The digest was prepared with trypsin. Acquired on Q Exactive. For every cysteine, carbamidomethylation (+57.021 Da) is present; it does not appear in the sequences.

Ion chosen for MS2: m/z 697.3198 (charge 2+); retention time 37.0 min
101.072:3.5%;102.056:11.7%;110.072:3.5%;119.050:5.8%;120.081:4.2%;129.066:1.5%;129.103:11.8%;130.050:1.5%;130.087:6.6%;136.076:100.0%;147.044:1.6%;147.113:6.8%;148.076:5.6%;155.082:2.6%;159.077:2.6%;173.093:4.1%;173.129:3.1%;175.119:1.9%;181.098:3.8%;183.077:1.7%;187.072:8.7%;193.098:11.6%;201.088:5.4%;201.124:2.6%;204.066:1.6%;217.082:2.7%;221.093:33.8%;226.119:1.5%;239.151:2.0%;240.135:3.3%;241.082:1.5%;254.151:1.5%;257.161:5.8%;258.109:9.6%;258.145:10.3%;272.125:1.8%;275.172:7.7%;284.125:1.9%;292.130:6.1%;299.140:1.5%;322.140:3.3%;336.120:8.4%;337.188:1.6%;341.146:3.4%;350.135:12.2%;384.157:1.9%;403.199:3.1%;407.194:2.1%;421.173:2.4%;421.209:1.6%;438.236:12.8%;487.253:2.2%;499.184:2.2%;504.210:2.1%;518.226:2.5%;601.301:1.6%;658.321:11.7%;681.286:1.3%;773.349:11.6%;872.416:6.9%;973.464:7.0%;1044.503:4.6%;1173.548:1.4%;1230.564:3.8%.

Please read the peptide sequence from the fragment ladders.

The precursor at m/z 697.3198, charge 2+, has a neutral mass of 1392.625 Da.

y series | from C-terminus | start H2O + H+ (19.018):
y1 147.113: +128.095 = K
y2 275.172: +128.059 = Q
y3 438.236: +163.064 = Y
y4 601.301: +163.065 = Y
y5 658.321: +57.020 = G
y6 773.349: +115.028 = D
y7 872.416: +99.067 = V
y8 973.464: +101.048 = T
y9 1044.503: +71.039 = A
y10 1173.548: +129.045 = E
y11 1230.564: +57.016 = G
What is left from the last y ion to MH+: 163.07 = Y

b series, N-terminal residue first, counted from a proton (1.007):
b2 221.093: +220.086 = a gap that could be G + Y
b3 350.135: +129.042 = E
b4 421.173: +71.038 = A

It matches YGEATVDGYYQK, which is 1392.620 Da by calculation.

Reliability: 99%
Peak identities: {"147.113": "y_1", "275.172": "y_2", "438.236": "y_3", "601.301": "y_4", "658.321": "y_5", "773.349": "y_6", "872.416": "y_7", "973.464": "y_8", "1044.503": "y_9", "1173.548": "y_10", "1230.564": "y_11", "221.093": "b_2", "350.135": "b_3", "421.173": "b_4", "129.103": "y_1-H2O", "130.087": "y_1-NH3", "257.161": "y_2-H2O", "258.145": "y_2-NH3", "421.209": "y_3-NH3", "504.210": "b_5-H2O", "193.098": "a_2", "322.140": "a_3", "155.082": "AT-H2O internal", "159.077": "GE-CO internal", "173.093": "AT internal", "173.129": "TV-CO internal", "183.077": "EA-H2O internal", "187.072": "GE internal", "201.088": "EA internal", "201.124": "TV internal", "258.109": "GEA internal", "272.125": "VDG internal", "292.130": "YQ internal", "336.120": "DGY internal", "384.157": "GYY internal", "499.184": "DGYY internal", "101.072": "Q immonium", "102.056": "E immonium", "136.076": "Y immonium"}